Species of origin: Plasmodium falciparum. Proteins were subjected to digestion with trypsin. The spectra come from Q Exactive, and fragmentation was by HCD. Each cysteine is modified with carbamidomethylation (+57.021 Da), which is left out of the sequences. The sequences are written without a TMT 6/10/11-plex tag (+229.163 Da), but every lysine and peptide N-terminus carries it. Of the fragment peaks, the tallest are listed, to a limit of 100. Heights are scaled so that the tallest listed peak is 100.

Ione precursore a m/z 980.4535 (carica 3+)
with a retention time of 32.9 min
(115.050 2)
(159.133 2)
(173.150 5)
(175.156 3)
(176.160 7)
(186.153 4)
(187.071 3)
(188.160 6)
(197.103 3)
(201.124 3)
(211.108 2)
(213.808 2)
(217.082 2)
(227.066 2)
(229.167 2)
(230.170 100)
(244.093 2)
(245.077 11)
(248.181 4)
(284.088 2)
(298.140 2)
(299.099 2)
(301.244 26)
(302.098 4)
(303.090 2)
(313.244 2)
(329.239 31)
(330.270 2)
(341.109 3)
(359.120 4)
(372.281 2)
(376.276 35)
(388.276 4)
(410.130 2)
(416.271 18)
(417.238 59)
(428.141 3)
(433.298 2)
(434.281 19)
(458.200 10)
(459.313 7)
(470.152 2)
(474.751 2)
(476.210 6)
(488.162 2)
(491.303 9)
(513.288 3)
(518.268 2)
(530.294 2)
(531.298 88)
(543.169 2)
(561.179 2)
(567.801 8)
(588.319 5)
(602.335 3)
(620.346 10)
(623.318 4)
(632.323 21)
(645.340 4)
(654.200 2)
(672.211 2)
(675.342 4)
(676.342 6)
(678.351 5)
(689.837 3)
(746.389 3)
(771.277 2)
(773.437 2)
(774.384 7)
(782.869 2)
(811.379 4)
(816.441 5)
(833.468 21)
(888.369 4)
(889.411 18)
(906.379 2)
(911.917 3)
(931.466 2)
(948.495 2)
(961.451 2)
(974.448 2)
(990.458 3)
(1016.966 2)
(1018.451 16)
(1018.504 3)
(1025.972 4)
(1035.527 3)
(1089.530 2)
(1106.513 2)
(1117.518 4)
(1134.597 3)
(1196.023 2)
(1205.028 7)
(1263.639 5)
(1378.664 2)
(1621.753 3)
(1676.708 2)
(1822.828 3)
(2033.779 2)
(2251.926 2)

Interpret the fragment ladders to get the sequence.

The precursor is at m/z 980.4535, its charge is 3+, and its neutral mass is 2938.339 Da.

y series (read from the C-terminus; start 19.018, water plus a proton):
y1 376.276: +357.258 = K(+229.16)
y2 491.303: +115.027 = D
y3 620.346: +129.043 = E
y5 833.468: +213.122 = a gap, perhaps G + R, or N + V
y6 948.495: +115.027 = maybe D
y7 1035.527: +87.032 = S
y8 1134.597: +99.070 = V
y9 1263.639: +129.042 = E
y10 1378.664: +115.025 = D
y ion 1621.753: +243.089 = a gap, perhaps D + Q, or E + N, or G + W
y ion 1822.828: +201.075 = a gap, perhaps N + S
Taking the last y ion from MH+ leaves 1116.52 = a stretch that the mass alone does not identify

With a proton (1.007) as the starting point, the b ladder from the N-terminus reads:
b1 329.239: +328.232 = V with the terminal +229.16
b2 416.271: +87.032 = S
b3 531.298: +115.027 = maybe D
b4 588.319: +57.021 = G
b5 645.340: +57.021 = G
b6 774.384: +129.044 = E
b7 889.411: +115.027 = D
b8 1018.451: +129.040 = E
b9 1117.518: +99.067 = V
b ion 1676.708: +559.190 = a stretch that the mass alone does not identify

From these steps alone: VS<gap 115.027>GGEDEV<gap 201.075><gap 243.089>DEVS<gap 115.027><gap 213.122>EDK.

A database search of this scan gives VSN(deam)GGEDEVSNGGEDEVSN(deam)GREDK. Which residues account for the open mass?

115.027 = N(deam) (calculated 115.027)
201.075 = SN (calculated 201.075)
243.089 = GGE (calculated 243.086)
115.027 = N(deam) (calculated 115.027)
213.122 = GR (calculated 213.123)
The peptide's calculated mass is 2938.332 Da.

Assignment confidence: 99%
Labelled peaks: 115.05 -> int(GG); 187.07 -> int(GE); 217.08 -> int(ED-CO); 227.07 -> int(ED-H2O); 230.17 -> cleaved tag; 244.09 -> int(GGE); 245.08 -> int(ED); 284.09 -> int(GED-H2O); 301.24 -> a1; 302.10 -> int(GED); 329.24 -> b1; 359.12 -> int(N(deam)GGE); 376.28 -> y1; 388.28 -> a2; 416.27 -> b2; 417.24 -> y5^2; 458.20 -> int(N(deam)GRE); 474.75 -> y6^2; 491.30 -> y2; 513.29 -> b3-H2O; 518.27 -> y7^2; 531.30 -> b3; 567.80 -> y8^2; 588.32 -> b4; 602.34 -> y3-H2O; 620.35 -> y3; 623.32 -> y9-H2O^2; 632.32 -> y9^2; 645.34 -> b5; 689.84 -> y10^2; 746.39 -> a6; 774.38 -> b6; 782.87 -> y12^2; 811.38 -> y13^2; 816.44 -> y5-NH3; 833.47 -> y5; 889.41 -> b7; 911.92 -> y15^2; 931.47 -> y6-NH3; 948.50 -> y6; 961.45 -> y16^2; 974.45 -> parent-H2O^3; 990.46 -> a8; 1016.97 -> y17-H2O^2; 1018.45 -> b8; 1018.50 -> y7-NH3; 1025.97 -> y17^2; 1035.53 -> y7; 1089.53 -> a9; 1117.52 -> b9; 1134.60 -> y8; 1196.02 -> y21-H2O^2; 1205.03 -> y21^2; 1263.64 -> y9; 1378.66 -> y10; 1621.75 -> y13; 1676.71 -> b15; 1822.83 -> y15